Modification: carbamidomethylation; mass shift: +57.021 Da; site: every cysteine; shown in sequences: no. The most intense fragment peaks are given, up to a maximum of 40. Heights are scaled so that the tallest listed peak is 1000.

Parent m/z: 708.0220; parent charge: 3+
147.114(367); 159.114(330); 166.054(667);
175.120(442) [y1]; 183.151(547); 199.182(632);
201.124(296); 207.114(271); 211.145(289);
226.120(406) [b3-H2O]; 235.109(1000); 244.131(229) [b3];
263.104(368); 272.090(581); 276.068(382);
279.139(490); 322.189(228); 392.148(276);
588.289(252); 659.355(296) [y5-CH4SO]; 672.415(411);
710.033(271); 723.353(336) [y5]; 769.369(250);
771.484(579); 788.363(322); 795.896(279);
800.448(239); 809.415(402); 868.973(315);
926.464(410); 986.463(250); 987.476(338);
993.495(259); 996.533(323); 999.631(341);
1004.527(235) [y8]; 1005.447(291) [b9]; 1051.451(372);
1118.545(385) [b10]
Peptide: GSVFFESHNLPLATEK[+43.0058]M[+15.9949]R
Assignment confidence: 40%
Alternatives: -
Precursor neutral mass: 2121.044 Da

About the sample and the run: Species in the dataset: Ixodes scapularis and Oryctolagus cuniculus. Proteins were proteolysed with trypsin. The instrument in this experiment was Q Exactive HF.